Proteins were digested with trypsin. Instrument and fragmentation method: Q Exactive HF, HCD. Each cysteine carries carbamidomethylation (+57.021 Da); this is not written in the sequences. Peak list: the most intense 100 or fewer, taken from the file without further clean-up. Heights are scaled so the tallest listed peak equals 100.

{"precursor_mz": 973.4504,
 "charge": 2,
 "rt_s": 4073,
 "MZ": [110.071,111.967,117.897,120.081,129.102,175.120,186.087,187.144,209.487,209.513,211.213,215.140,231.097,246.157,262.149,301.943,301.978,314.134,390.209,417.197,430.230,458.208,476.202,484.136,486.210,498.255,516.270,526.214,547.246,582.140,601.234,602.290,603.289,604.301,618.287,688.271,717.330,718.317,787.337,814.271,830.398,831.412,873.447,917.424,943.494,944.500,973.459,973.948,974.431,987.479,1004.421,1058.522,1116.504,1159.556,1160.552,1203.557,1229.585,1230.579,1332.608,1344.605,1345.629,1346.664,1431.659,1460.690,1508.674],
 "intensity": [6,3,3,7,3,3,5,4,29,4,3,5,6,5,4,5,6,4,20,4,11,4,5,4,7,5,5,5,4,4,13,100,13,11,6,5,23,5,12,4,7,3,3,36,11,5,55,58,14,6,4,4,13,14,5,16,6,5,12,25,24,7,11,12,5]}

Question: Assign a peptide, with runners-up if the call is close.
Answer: GQYHDSVTDIIDPDQSR
Chance of being right: 99%
Other possibilities: nothing close

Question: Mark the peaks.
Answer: y5 602.290; b12 1344.605; y6 717.330; y3 390.209; y10 1159.556; y5 isotope 603.289; b5 601.234; b10 1116.504; y13 1460.690; b7 787.337; y8 943.494; y7 830.398; b4 486.210; b11 1229.585; Imm-H 110.071; b2 186.087; y10 isotope 1160.552; b6 688.271; y8 isotope 944.500; b11 isotope 1230.579; y2 262.149; y9 1058.522; y1 175.120